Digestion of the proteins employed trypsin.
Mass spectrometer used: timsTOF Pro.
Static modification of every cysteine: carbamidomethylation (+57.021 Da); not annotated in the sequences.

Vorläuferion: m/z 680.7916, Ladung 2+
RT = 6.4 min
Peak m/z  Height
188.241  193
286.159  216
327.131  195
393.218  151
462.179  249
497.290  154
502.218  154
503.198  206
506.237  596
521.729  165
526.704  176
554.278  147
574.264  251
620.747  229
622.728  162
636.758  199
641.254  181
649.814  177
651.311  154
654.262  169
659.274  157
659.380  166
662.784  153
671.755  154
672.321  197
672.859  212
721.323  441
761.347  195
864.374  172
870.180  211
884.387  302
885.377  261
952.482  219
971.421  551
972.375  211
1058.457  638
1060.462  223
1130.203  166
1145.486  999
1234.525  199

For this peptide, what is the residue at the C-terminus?
Residue: lysine (K).

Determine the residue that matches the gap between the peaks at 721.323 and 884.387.
The peaks are 163.064 apart, matching tyrosine (Y) with residue mass 163.063.

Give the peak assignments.
y4 = 506.24 | y6 = 721.32 | y7 = 884.39 | y8 = 971.42 | y9 = 1058.46 | y10 = 1145.49

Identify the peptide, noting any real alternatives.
{"SQSSSYSQTEEK": "near certain"}

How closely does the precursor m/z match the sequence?
The error is -7.6 ppm, given a calculated m/z of 680.7968.

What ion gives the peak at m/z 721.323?
The ion y6 gives the peak at m/z 721.323; it corresponds to the last 6 residues (SQTEEK), charge 1+.

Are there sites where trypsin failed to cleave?
Count: 0.